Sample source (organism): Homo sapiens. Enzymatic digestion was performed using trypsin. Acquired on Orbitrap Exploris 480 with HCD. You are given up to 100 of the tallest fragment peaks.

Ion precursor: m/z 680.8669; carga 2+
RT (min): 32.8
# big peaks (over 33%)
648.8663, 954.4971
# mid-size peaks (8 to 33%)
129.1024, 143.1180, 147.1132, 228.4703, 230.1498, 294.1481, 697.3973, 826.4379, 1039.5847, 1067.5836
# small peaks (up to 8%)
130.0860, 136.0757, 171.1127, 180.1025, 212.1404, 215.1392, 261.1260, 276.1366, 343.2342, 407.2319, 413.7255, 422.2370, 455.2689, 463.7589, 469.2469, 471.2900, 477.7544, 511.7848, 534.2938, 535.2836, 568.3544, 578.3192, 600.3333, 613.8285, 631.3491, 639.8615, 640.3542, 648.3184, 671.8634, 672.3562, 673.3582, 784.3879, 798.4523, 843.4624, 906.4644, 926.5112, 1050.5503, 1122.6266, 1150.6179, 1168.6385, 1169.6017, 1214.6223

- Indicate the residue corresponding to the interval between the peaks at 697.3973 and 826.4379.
  Spacing 129.0406 -> glutamate (E), residue mass 129.0426.

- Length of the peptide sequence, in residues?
  The peptide has 11 residues.

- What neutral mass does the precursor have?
  1359.719 Da, i.e. (m/z − 1.00728) × 2.

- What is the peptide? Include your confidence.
  - AVQRLEEQLM(+15.99)K, 99%

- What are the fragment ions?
  129.1024  y1-H2O
130.0860  y1-NH3
143.1180  a2
147.1132  y1
171.1127  b2
230.1498  y2-CH4SO
261.1260  int LM(+15.99)
276.1366  y2-H2O
294.1481  y2
343.2342  y3-CH4SO
407.2319  y3
413.7255  b7(2+)
455.2689  b4
469.2469  b8-NH3(2+)
471.2900  y4-CH4SO
477.7544  b8(2+)
534.2938  b9(2+)
535.2836  y4
568.3544  b5
600.3333  y5-CH4SO
648.8663  p-CH4SO(2+)
671.8634  p-H2O(2+)
672.3562  p-NH3(2+)
697.3973  b6
826.4379  b7
906.4644  y7
926.5112  a8
954.4971  b8
1039.5847  a9
1050.5503  b9-NH3
1067.5836  b9
1150.6179  b10-CH4SO
1214.6223  b10